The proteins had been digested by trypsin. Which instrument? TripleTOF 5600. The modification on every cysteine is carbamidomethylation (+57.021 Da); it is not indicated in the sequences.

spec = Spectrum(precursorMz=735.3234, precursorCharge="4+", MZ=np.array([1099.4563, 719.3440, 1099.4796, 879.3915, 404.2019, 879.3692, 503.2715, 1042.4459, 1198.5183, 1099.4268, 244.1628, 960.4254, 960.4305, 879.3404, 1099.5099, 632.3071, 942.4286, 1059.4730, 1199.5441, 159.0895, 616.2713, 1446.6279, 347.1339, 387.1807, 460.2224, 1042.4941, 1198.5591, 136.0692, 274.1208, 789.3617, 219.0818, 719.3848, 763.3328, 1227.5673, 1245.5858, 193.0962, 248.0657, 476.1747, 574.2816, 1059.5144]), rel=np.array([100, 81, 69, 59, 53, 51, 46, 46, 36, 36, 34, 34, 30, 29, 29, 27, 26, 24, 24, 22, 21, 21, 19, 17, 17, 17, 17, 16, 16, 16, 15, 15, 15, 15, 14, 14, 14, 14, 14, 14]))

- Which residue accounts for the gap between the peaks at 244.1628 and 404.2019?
  Gap: 160.0391 | Match: cysteine (C) with carbamidomethylation | Residue mass: 160.0306

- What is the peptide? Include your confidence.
  M(+15.99)AQLNSQNGVWSCTFVGYCSEVCPK
Reliability: confident, 99%

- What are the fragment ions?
  * 1099.4563 = y9
* 719.3440 = y6
* 404.2019 = y3
* 879.3692 = y7
* 503.2715 = y4
* 1042.4459 = y8
* 1198.5183 = y10
* 244.1628 = y2
* 960.4254 = b9
* 632.3071 = y5
* 942.4286 = b9-H2O
* 1059.4730 = b10
* 159.0895 = W immonium
* 1446.6279 = y12
* 347.1339 = b3
* 460.2224 = b4
* 274.1208 = int WS
* 789.3617 = b7
* 219.0818 = b2
* 1227.5673 = b11-H2O
* 1245.5858 = b11

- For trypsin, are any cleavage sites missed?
  None were missed.

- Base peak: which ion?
  Assignment for m/z 1099.4563: y9, i.e. the last 9 residues (GYCSEVCPK), charge 1+.